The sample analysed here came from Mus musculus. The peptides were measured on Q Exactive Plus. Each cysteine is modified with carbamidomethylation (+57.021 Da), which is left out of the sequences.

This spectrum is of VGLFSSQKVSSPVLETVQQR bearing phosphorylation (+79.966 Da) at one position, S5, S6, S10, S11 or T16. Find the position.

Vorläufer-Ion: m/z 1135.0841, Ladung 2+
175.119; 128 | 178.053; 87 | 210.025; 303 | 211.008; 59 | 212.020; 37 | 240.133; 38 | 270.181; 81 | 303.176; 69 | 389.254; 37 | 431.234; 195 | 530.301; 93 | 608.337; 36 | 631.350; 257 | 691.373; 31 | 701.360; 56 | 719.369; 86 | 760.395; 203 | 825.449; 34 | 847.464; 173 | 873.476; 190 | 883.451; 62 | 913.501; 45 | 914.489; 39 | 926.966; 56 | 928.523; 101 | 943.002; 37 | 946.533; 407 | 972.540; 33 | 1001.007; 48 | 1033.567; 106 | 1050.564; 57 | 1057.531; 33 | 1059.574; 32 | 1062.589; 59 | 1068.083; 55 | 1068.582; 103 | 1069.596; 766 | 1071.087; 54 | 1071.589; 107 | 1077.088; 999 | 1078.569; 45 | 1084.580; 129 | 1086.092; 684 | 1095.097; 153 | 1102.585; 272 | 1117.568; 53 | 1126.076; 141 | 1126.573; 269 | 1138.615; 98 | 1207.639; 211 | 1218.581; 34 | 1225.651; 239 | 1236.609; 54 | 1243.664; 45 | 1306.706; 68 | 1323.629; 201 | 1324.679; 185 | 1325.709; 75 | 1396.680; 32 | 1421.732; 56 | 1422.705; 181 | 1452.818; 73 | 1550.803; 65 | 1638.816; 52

Answer: S11 (VGLFSSQKVSS[Phospho]PVLETVQQR). Putting the modification on S11 matches b10 at 1033.567 and y10 at 1236.609; putting it on S10 does not. Judged by b9 at 946.533, y11 at 1323.629 and y12 at 1422.705, the fit is to S11 and not to S6. A fit to y5 at 631.350, y6 at 760.395 and y9 at 1069.596 is obtained with S11 and not with T16.

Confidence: 0.99
Assigned peaks:
y1 175.119
b3 270.181
y2 303.176
y3 431.234
y4 530.301
y5 631.350
a7 691.373
b7-H2O 701.360
b7 719.369
y6 760.395
b8 847.464
y7 873.476
y15^2 883.451
y16^2 926.966
b9-H2O 928.523
b9 946.533
y8 972.540
b10 1033.567
y9 1069.596
precursor-H3PO4^2 1086.092
b11-H3PO4 1102.585
precursor-H2O^2 1126.076
precursor-NH3^2 1126.573
y10-H3PO4 1138.615
y10-H2O 1218.581
y11-H3PO4 1225.651
y10 1236.609
y11 1323.629
b13 1396.680
y12 1422.705
y13-H3PO4 1452.818
y13 1550.803
b15 1638.816